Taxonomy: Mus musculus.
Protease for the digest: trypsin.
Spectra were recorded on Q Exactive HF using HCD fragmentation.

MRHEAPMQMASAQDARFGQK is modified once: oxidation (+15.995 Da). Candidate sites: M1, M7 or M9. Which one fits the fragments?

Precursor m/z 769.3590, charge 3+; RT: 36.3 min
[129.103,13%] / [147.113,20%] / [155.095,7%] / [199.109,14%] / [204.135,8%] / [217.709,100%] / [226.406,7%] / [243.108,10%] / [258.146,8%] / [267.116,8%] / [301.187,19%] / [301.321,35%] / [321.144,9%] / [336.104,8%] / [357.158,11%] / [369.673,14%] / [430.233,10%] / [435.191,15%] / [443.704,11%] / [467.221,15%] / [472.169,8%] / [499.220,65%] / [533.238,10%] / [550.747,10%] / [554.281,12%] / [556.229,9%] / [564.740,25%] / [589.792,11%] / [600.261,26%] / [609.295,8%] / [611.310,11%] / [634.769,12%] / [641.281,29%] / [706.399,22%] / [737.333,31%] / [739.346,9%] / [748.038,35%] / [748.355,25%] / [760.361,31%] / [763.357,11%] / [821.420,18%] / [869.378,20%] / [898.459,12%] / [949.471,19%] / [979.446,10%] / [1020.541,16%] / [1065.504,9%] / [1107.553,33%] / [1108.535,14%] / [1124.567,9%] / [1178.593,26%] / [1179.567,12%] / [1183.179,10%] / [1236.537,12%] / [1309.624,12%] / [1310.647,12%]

What is seen for b5^2 at 321.144, b6^2 at 369.673 and b5 at 641.281 fits M1 and does not fit M7. A modification at M1 accounts for b8^2 at 499.220, b5 at 641.281 and b7 at 869.378, whereas one at M9 does not. Assigned site M1: M(+15.99)RHEAPMQMASAQDARFGQK.

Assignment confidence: secure
Interpreted peaks: y1 +K at 147.113, y6 at 706.399, y7 +D at 821.420, y8 +Q at 949.471, y10 +SA at 1107.553, y10^2 at 554.281, y11 +A at 1178.593, y11^2 at 589.792, y12 +M at 1309.624, b5 at 641.281, b5^2 at 321.144, b6^2 +P at 369.673, b7 +M at 869.378, b7^2 at 435.191, b8^2 +Q at 499.220, b9^2 +M at 564.740, b10^2 +A at 600.261, y1-18 at 129.103, y2-17 at 258.146, b9-17^2 at 556.229, b11-18^2 at 634.769, precursor-18^3 at 763.357, int. PMQ at 357.158